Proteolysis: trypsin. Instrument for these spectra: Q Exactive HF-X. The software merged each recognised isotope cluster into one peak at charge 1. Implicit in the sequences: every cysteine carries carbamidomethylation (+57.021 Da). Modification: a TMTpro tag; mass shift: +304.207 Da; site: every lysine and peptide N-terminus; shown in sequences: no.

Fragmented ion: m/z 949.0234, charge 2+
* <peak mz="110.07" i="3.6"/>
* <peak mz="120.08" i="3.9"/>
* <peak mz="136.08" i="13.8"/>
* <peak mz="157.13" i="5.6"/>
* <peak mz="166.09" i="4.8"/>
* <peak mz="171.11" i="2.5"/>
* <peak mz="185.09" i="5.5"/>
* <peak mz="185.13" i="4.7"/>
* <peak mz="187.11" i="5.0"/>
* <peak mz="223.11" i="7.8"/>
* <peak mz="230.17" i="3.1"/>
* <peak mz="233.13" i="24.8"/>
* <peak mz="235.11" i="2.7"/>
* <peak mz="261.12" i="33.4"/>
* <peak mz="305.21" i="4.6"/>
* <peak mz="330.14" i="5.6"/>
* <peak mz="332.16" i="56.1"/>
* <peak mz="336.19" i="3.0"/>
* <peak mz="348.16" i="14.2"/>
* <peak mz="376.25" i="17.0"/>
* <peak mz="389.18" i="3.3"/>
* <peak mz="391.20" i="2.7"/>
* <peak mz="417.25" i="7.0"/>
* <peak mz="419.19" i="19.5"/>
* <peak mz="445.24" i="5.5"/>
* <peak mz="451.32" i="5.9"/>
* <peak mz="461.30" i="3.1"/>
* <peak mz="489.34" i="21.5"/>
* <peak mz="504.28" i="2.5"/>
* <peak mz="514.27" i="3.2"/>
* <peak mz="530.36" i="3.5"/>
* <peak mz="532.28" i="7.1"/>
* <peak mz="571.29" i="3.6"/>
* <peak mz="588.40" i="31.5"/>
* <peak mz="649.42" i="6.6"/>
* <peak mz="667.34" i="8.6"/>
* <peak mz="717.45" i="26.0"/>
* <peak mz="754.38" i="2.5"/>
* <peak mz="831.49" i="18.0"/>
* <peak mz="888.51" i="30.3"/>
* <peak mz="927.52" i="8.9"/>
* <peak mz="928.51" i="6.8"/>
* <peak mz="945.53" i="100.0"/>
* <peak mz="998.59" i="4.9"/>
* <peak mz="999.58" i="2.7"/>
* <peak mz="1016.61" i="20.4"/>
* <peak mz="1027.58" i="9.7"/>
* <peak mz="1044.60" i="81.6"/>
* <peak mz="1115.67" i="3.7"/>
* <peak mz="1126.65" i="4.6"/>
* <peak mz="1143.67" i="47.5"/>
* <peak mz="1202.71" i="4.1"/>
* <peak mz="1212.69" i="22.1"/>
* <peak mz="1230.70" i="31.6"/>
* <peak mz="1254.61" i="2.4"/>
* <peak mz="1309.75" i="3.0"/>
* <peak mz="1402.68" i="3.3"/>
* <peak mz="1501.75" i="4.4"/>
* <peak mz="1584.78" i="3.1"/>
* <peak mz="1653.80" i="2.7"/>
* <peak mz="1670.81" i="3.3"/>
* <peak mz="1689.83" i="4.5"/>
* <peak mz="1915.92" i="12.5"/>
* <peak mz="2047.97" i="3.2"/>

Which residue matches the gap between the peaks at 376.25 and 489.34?
A gap of 113.09 fits leucine or isoleucine (L/I), residue mass 113.08.

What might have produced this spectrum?
* ALVENGGVVSPYALGF, very strong

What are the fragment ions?
ion	m/z
b7+	945.53
b8+	1044.60
PYA internal	332.16
b9+	1143.67
PY internal	261.12
b10+	1230.70
b3+	588.40
b6+	888.51
b4+	717.45
PY-CO internal	233.13
b10-H2O+	1212.69
b2+	489.34
a8+	1016.61
SPYA internal	419.19
b5+	831.49
b1+	376.25
SPY internal	348.16
immonium Y	136.08
b8-NH3+	1027.58
b7-H2O+	927.52
y6+	667.34
y2+	223.11
b7-NH3+	928.51
AL-CO internal	157.13
SPY-H2O internal	330.14
SP internal	185.09
PYAL internal	445.24
VS internal	187.11
y1+	166.09
AL internal	185.13
b9-NH3+	1126.65
tag ion	305.21
a10+	1202.71
immonium F	120.08
a9+	1115.67
y3+	336.19
b11-H2O+	1309.75
YA internal	235.11
y7+	754.38
LG internal	171.11

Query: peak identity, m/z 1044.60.
The peak at m/z 1044.60 is the ion b8+, which here means the first 8 residues (ALVENGGV), charge 1+.

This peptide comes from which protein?
Very long-chain specific acyl-CoA dehydrogenase, mitochondrial (ACADVL, A0A9F2RBI8), residues 652 to 667.